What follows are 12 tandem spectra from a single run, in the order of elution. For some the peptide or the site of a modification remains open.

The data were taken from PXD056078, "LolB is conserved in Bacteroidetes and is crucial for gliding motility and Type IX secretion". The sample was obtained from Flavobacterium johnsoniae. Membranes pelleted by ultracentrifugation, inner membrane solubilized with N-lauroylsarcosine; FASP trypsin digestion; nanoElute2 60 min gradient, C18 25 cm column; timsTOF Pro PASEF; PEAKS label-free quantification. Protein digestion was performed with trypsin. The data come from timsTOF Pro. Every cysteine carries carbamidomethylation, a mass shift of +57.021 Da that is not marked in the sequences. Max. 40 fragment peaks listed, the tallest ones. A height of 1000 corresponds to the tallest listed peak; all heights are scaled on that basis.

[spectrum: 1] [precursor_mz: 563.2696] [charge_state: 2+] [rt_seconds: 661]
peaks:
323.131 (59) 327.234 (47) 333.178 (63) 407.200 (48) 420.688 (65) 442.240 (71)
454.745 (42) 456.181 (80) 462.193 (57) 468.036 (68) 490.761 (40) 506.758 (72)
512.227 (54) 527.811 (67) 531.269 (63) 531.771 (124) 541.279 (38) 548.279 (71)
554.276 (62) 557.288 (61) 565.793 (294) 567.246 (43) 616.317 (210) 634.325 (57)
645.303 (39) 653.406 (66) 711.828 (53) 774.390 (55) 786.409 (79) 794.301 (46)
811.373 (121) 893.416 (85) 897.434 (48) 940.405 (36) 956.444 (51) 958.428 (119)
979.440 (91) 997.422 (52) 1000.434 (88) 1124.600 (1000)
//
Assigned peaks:
y7	811.373
b9	979.440
precursor-CH4SO(2+)	531.269
y3	333.178
y4-H2O	462.193
y9	997.422
y5	567.246
b5-H2O	541.279
y8	940.405
Top candidate: KGEMLSM(+15.99)EGK
Reliability: fairly confident, 85%
Mods: oxidation on M7 | Intensity explained: 15% | Cleavages seen: 6 of 9 | Measured neutral mass: 1124.525 Da

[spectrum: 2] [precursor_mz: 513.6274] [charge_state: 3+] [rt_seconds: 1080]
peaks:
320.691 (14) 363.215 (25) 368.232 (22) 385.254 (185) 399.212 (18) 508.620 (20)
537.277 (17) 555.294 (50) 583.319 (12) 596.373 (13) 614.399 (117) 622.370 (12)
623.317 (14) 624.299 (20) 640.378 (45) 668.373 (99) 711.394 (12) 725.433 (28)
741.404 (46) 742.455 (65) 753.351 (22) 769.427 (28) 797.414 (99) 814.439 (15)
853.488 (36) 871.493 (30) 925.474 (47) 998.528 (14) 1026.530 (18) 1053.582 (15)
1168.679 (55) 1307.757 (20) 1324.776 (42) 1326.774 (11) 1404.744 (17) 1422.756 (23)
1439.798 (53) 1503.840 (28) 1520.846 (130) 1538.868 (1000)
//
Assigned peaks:
precursor	1538.868
y3	385.254
y5	614.399
b6	668.373
b7	797.414
y6	742.455
y10	1168.679
y12	1439.798
b5	555.294
b8	925.474
a6	640.378
y11	1324.776
y7-H2O	853.488
y7	871.493
y6-NH3	725.433
y6-NH3(2+)	363.215
y12-NH3	1422.756
y3-NH3	368.232
y11-NH3	1307.757
b9	1026.530
b7(2+)	399.212
b5-H2O	537.277
a9	998.528
y12-H2O(2+)	711.394
Top candidate: VDRPSLEQTKPIR
Reliability: confident, 99%
Mods: none | Intensity explained: 84% | Cleavages seen: 9 of 12 | Measured neutral mass: 1537.860 Da

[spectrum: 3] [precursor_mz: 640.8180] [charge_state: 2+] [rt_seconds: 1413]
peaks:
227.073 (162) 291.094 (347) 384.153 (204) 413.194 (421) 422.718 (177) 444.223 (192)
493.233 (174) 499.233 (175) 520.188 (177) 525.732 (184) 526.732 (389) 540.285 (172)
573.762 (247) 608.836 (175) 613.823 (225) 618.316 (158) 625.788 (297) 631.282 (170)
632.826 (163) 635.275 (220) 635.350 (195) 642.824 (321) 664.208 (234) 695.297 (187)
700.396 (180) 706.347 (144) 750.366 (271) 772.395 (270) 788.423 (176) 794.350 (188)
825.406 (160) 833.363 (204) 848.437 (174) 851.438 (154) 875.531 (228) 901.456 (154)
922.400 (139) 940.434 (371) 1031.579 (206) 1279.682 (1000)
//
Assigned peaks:
y8	848.437
y9-H2O	901.456
Top candidate: LM(+15.99)TAVITDDASK
Reliability: tentative, 60%
Competing matches: CHVRAPFHEK (doubtful, 15%)
Measured neutral mass: 1279.621 Da

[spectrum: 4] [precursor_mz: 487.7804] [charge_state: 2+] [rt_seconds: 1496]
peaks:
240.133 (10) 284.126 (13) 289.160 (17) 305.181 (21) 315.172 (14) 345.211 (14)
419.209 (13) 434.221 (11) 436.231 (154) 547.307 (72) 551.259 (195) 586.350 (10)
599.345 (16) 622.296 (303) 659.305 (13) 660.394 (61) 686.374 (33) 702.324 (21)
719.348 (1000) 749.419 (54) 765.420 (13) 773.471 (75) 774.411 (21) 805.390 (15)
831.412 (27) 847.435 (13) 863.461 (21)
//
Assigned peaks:
y7	773.471
y5	547.307
y6	660.394
y3	305.181
b3	315.172
y4	434.221
Top candidate: SNIILETGK
Reliability: fairly confident, 90%
Mods: none | Intensity explained: 11% | Cleavages seen: 5 of 8 | Measured neutral mass: 973.546 Da
Probable second peptide in the scan: GSIPADFGGR/2 at m/z 488.74, with y3 289.160, y4 436.231, y5 551.259, y6 622.296, y7 719.348

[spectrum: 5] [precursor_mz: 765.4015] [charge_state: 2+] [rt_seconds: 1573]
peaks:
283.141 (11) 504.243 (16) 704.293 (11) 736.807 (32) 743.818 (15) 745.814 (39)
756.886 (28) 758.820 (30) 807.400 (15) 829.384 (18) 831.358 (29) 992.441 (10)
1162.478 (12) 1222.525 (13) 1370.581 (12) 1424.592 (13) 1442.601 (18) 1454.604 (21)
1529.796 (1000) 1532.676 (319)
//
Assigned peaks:
precursor	1529.796
precursor-NH3(2+)	756.886
y7-NH3	829.384
y4	504.243
Top candidate: RVDVITINDEEAR
Reliability: tentative, 60%
Measured neutral mass: 1528.788 Da

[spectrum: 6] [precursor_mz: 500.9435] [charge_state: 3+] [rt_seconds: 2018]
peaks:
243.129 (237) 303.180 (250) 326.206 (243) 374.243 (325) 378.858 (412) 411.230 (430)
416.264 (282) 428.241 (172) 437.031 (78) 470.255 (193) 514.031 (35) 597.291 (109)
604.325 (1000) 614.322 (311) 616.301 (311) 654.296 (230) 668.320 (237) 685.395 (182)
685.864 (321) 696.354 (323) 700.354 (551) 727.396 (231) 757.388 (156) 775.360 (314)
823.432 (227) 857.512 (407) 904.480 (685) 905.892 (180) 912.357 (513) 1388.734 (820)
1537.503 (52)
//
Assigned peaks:
y5	604.325
y12-NH3(2+)	685.864
y3	416.264
y2	303.180
b6	727.396
b4	470.255
y7-NH3	757.388
Top candidate: IENIKEVAGMIQR
Reliability: fairly confident, 90%
Mods: none | Intensity explained: 25% | Cleavages seen: 5 of 12 | Measured neutral mass: 1499.809 Da

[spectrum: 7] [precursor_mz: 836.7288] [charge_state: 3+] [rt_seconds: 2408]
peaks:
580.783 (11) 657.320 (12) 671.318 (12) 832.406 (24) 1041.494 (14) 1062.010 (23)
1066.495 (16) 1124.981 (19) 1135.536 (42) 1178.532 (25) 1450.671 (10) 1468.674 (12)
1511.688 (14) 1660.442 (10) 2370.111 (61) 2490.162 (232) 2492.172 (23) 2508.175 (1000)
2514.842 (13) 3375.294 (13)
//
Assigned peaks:
precursor	2508.175
y21(2+)	1135.536
y20(2+)	1062.010
b21(2+)	1124.981
y10	1066.495
b14-H2O	1511.688
b10	1041.494
b12(2+)	671.318
b11-H2O(2+)	580.783
y13-NH3	1450.671
Top candidate: HTFGAELGIDHYTSASSDMIDLK
Reliability: fairly confident, 90%
Mods: none | Intensity explained: 73% | Cleavages seen: 6 of 22 | Measured neutral mass: 2507.165 Da

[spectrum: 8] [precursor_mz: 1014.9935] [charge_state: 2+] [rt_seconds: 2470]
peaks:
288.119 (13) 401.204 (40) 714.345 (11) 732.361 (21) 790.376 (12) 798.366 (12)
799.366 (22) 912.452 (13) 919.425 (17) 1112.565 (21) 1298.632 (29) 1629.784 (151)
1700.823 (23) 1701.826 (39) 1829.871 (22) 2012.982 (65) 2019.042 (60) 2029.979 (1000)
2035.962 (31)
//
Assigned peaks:
b4	401.204
b7	732.361
y7	798.366
b7-H2O	714.345
Top candidate: LSEAPSFGESIINYDATSK
Reliability: tentative, 60%
Measured neutral mass: 2027.972 Da

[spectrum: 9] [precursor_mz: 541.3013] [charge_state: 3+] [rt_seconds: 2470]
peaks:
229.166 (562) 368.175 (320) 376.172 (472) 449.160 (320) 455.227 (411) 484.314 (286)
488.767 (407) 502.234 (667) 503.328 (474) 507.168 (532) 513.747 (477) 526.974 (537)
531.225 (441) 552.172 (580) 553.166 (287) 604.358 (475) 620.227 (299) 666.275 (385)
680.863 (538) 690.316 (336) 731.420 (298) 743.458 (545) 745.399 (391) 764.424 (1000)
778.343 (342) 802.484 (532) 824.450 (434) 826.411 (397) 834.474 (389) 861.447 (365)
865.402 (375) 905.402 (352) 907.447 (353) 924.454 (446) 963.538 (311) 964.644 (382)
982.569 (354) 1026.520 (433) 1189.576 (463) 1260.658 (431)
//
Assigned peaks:
y6	764.424
y7	924.454
b4	484.314
Top candidate: IKEIITCDFEIIK
Reliability: fairly confident, 90%
Mods: only the fixed ones | Intensity explained: 10% | Cleavages seen: 3 of 12 | Measured neutral mass: 1620.882 Da

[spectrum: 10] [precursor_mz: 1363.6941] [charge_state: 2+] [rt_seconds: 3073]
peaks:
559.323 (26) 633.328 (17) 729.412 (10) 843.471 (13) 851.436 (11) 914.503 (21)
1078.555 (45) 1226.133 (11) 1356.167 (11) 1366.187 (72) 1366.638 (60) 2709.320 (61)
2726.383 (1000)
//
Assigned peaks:
precursor	2726.383
b9	1078.555
y5	559.323
y9	914.503
b5	633.328
y8	843.471
b7	851.436
y7	729.412
Top candidate: LYNLEFAQVNYTQDIANGINLNAK
Reliability: fairly confident, 90%
Mods: none | Intensity explained: 84% | Cleavages seen: 7 of 23 | Measured neutral mass: 2725.374 Da

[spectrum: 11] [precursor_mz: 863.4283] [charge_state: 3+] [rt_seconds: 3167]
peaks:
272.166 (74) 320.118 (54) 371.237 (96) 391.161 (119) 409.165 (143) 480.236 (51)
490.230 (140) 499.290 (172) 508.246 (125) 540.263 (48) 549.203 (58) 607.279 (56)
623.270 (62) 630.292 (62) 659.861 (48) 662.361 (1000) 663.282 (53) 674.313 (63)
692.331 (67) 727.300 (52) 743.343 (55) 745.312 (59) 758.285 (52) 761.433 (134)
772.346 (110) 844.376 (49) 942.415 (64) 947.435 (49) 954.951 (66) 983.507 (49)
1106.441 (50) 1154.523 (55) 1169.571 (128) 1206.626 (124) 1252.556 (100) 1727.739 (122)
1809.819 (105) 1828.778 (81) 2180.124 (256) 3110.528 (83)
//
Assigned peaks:
y5	662.361
y19	2180.124
y4	499.290
b4	409.165
b5-H2O	490.230
y6	761.433
y21(2+)	1169.571
b5	508.246
b4-H2O	391.161
b17-H2O	1809.819
b12-H2O	1252.556
y3	371.237
b6	623.270
b3-H2O	320.118
y17(2+)	983.507
y11(2+)	659.861
Top candidate: SYSAVDFGNDLTLDDITVYQVPR
Reliability: fairly confident, 90%
Mods: none | Intensity explained: 63% | Cleavages seen: 9 of 22 | Measured neutral mass: 2587.263 Da

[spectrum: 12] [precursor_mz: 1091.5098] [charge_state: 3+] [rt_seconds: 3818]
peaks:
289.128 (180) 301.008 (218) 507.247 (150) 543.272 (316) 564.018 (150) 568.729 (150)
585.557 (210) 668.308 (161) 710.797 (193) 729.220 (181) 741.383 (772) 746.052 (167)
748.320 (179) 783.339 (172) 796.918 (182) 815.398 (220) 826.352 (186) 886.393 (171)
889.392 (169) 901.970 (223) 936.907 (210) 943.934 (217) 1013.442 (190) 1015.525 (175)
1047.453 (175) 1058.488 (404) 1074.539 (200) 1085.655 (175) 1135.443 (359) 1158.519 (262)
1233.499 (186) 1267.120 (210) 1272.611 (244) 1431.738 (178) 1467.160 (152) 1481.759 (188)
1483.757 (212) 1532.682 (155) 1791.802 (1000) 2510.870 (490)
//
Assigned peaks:
b19	1791.802
y12(2+)	741.383
b12	1135.443
y9	1158.519
y6	815.398
y12	1481.759
y5	668.308
Top candidate: LSDNNSGGMGAMIMGGANLPLITQNFNTMFR
Reliability: tentative, 60%
Measured neutral mass: 3271.508 Da